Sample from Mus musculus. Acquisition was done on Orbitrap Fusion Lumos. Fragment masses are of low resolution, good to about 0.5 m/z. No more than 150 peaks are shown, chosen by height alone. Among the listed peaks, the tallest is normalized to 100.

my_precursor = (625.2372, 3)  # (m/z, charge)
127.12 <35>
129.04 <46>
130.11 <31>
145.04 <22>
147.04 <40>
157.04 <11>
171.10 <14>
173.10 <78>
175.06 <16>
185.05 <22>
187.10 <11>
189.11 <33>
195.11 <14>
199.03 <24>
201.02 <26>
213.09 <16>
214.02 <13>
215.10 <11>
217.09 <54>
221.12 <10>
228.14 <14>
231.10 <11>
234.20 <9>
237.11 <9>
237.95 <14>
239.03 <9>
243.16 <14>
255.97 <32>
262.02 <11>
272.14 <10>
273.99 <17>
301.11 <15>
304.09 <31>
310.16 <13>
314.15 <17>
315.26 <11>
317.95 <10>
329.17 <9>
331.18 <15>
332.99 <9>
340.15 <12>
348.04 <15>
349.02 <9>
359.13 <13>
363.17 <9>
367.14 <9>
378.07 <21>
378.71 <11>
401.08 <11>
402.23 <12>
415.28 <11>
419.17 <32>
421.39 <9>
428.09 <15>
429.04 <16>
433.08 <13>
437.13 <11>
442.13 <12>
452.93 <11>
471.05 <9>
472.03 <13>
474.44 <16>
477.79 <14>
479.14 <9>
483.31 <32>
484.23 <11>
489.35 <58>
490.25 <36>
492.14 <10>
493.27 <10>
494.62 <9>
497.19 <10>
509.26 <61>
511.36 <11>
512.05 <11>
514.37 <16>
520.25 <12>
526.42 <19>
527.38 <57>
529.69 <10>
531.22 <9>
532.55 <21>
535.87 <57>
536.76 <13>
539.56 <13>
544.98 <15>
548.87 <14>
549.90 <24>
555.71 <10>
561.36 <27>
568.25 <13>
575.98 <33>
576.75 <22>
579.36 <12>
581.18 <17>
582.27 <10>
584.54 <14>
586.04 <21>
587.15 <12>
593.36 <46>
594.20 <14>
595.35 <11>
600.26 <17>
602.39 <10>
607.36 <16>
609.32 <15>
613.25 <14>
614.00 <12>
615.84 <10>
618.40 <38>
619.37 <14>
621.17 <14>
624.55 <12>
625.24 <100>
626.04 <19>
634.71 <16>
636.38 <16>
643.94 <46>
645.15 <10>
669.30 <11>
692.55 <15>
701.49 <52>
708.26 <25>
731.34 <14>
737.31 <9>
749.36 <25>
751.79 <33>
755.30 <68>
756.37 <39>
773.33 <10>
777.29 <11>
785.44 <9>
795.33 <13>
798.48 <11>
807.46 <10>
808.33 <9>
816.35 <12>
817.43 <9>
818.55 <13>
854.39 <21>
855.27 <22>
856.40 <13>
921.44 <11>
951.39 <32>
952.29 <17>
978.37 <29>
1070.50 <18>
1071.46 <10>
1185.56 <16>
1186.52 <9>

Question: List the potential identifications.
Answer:
1) GSETDTDSEVHESAS[Phospho]DK | 0.90
2) GSETDTDSEVHES[Phospho]ASDK | 0.10
These differ only in where the modification sits.

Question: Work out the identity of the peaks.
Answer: 755.30 = y7-H3PO4, 535.87 = y10-H3PO4++, 701.49 = y13-H3PO4++, 129.04 = y1-H2O, 643.94 = y12-H3PO4++ or b12++, 147.04 = y1, 756.37 = y7-H3PO4 isotope, 145.04 = b2, 273.99 = b3, 429.04 = y3, 331.18 = y3-H3PO4, 402.23 = y4-H3PO4, 262.02 = y2, 511.36 = b10++

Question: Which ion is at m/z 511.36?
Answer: Identity of m/z 511.36: b10++ - the first 10 residues (GSETDTDSEV), charge 2+.